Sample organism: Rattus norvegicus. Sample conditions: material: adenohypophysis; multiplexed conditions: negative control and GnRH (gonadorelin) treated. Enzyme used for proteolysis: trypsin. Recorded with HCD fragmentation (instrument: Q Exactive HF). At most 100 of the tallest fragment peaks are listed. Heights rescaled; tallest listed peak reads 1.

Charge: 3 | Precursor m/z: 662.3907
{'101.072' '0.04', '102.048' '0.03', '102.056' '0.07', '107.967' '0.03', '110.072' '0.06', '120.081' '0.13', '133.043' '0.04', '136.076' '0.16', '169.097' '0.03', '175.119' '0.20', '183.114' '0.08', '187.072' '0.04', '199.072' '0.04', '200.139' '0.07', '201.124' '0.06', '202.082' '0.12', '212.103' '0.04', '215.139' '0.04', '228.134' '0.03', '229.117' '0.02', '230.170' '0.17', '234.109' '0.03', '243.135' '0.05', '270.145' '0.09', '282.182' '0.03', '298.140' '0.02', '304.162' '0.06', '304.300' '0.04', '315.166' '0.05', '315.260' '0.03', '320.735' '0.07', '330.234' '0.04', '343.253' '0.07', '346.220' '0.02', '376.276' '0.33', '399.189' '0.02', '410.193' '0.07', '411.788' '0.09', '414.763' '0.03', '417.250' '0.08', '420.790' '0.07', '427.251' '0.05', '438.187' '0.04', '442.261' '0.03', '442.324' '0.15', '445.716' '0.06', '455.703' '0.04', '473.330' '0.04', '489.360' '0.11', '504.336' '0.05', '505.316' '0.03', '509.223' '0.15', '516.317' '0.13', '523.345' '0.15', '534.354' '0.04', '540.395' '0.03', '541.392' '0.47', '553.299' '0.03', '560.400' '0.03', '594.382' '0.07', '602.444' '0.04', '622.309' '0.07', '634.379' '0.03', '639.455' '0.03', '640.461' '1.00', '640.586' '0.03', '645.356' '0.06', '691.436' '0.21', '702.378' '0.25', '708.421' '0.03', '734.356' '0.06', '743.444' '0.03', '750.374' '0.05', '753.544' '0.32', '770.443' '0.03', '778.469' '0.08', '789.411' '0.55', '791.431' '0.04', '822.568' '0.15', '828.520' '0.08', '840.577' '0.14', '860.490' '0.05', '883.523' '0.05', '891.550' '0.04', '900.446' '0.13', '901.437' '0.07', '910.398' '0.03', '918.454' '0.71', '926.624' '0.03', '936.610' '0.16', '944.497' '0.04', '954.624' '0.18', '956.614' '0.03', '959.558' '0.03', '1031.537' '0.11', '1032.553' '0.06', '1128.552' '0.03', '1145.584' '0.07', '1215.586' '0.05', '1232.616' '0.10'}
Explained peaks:
175.119: y1 +R
304.162: y2 +E
417.250: y3 +L
516.317: y4 +V
645.356: y5 +E
702.378: y6 +G
789.411: y7 +S
918.454: y8 +E
1031.537: y9 +I
1145.584: y10 +N
1232.616: y11 +S
343.253: b1 +[TMT6plex]-L
442.324: b2 +V
541.392: b3 +V
640.461: b4 +V
753.544: b5 +I
840.577: b6 +S
954.624: b7 +N
900.446: y8-H2O
901.437: y8-NH3
1128.552: y10-NH3
1215.586: y11-NH3
822.568: b6-H2O
936.610: b7-H2O
315.260: a1
926.624: a7
183.114: internal-IS-H2O
187.072: internal-GE
200.139: internal-NI-CO
201.124: internal-IS
202.082: internal-SN
215.139: internal-IE-CO
228.134: internal-NI
229.117: internal-EV
243.135: internal-IE
315.166: internal-ISN
102.056: imm E
230.170: tag ion
Putative peptide: [TMT6plex]-LVVVISNIESGEVLER
Confidence: 99%
Molecular formula: C85[13C]4H154N21[15N]O28 | Calculated monoisotopic mass: 1984.1407 Da | Precursor error: +4.8 ppm | Matched intensity: 63% | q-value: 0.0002 | Organism: Rattus norvegicus | Order not fixed by the main ion series: none